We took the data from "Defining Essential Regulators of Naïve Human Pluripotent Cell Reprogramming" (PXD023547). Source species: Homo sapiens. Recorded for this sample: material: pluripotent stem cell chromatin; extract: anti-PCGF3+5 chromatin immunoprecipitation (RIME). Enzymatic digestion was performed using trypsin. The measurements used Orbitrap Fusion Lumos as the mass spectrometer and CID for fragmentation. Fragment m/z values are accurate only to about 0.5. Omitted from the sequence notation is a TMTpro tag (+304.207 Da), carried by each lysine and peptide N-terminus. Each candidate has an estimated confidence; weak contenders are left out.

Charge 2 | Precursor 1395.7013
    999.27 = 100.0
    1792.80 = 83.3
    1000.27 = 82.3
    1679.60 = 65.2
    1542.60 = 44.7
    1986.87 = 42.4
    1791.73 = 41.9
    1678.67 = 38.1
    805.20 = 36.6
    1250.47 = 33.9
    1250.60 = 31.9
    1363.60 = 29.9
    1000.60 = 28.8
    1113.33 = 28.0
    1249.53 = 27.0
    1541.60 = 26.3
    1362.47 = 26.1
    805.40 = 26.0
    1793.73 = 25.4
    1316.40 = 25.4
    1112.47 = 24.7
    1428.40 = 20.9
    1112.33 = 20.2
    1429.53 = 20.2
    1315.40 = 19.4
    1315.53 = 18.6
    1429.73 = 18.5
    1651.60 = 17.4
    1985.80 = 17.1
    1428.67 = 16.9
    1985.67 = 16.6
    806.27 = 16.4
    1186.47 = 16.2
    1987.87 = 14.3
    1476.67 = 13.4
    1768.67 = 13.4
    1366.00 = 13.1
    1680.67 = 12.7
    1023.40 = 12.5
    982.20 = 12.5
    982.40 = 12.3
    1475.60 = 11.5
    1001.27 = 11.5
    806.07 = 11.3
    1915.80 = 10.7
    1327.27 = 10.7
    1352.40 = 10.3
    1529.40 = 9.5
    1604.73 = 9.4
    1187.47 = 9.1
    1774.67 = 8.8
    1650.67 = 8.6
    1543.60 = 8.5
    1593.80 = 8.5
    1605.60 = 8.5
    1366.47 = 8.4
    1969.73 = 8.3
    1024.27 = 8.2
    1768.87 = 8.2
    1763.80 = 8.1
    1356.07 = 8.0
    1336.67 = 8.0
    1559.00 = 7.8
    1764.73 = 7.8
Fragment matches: 999.27 [y_8] | 1112.47 [y_9 +L] | 1249.53 [y_10 +H] | 1362.47 [y_11 +L] | 1475.60 [y_12 +I] | 1604.73 [y_13 +E] | 1985.80 [y_16 +AFY] | 805.20 [b_4] | 1023.40 [b_6 +AF] | 1186.47 [b_7 +Y] | 1315.40 [b_8 +E] | 1428.40 [b_9 +I] | 1541.60 [b_10 +L] | 1678.67 [b_11 +H] | 1791.73 [b_12 +L] | 1774.67 [b_12-NH3] | 1650.67 [a_11] | 1024.27 [b_6 isotope] | 1187.47 [b_7 isotope] | 1605.60 [y_13 isotope]
Likeliest peptide: EQQN(+0.98)AFYEILHLPNLNEEQR
Est. probability: 0.55
Also possible: EQ(+0.98)QNAFYEILHLPNLNEEQR - 0.20; EQQ(+0.98)NAFYEILHLPNLNEEQR - 0.15
Protein match: Immunoglobulin G-binding protein A (spa, P38507)
Organism: Staphylococcus aureus
Measured neutral mass: 2789.388 Da